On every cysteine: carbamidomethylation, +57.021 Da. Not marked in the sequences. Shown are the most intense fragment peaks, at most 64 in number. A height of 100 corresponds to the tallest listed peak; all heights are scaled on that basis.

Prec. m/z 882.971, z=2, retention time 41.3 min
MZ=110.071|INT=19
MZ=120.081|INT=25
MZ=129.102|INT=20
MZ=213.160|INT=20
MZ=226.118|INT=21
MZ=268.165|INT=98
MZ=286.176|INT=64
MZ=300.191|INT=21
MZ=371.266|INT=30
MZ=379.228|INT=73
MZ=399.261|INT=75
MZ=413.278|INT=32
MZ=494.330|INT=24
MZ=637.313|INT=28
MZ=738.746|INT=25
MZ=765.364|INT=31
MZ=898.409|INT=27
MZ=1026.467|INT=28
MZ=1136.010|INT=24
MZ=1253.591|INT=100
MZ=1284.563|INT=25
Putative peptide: VSVLIVQQTDTSDPEK[Label:13C(6)]
Certainty: 90%
PTMs: a heavy SILAC label on K16 | Theoretical neutral mass: 1763.9248 Da | Matched intensity: 73% | Bonds covered: 6 of 15 | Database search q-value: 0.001 | Measured neutral mass: 1763.927 Da | Order not fixed by the main ion series: V1-V3, V6-Q7, T9-D13, P14-K16
Ions assigned: 213.160 internal-VL, 268.165 b3-H2O, 286.176 b3, 300.191 internal-SVL, 371.266 a4, 379.228 y3, 399.261 b4, 413.278 internal-SVLI, 494.330 b5-H2O, 898.409 y8, 1026.467 y9, 1253.591 y11

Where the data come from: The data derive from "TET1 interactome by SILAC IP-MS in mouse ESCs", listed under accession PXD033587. Species: Mus musculus. Conditions of this sample: material: embryonic stem cells; silac mix: Tet1 FLAG IP (light) vs empty vector IP (heavy). Digestion: trypsin. MS instrument: LTQ Orbitrap Velos | fragmentation: HCD.